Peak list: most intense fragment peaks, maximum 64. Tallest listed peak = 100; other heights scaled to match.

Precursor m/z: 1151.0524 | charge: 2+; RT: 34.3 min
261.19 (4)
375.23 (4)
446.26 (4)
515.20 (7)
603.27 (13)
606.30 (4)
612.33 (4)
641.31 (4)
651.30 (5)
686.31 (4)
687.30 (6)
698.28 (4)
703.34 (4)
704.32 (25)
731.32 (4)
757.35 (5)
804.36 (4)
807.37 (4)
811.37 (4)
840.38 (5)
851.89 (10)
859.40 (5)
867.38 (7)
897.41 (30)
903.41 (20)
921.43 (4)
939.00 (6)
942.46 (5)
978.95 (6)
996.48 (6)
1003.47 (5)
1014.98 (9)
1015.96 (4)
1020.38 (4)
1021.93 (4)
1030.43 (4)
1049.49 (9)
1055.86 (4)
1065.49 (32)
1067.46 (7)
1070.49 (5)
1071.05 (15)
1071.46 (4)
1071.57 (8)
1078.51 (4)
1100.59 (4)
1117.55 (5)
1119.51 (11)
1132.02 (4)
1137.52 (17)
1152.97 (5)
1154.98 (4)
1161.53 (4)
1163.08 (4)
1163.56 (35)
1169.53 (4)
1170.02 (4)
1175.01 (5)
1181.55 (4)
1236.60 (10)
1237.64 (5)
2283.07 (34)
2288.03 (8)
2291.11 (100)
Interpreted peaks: 375.23 (y3) | 446.26 (y4) | 515.20 (b6-NH3) | 603.27 (b7) | 686.31 (b8-H2O) | 687.30 (b8-NH3) | 704.32 (b8) | 757.35 (b9-H2O) | 840.38 (y7) | 897.41 (y8) | 903.41 (b10) | 942.46 (y18(2+)) | 996.48 (y9) | 1119.51 (b12-H2O) | 1137.52 (b12)
Rank 1: TATGSNATAQYAPAVGAC[Carbamidomethyl]YADLK
Estimated confidence: 0.90
Formula: C98H153N27O35S | Calculated monoisotopic mass: 2300.0743 Da | Mass error: +6.9 ppm | Share of listed intensity explained: 27% | Cleavages seen: 10 of 22 | Protein match: Xylan alpha-1,2-glucuronidase (CCNA_02902, A0A0H3CDD7) | Protein's organism: Caulobacter vibrioides | Measured neutral mass: 2300.090 Da

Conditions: Sample species: Caulobacter vibrioides NA1000. Experimental condition: strain: NA1000; material: whole cells. Enzyme used for proteolysis: trypsin. Measurements were performed with timsTOF Pro as the instrument.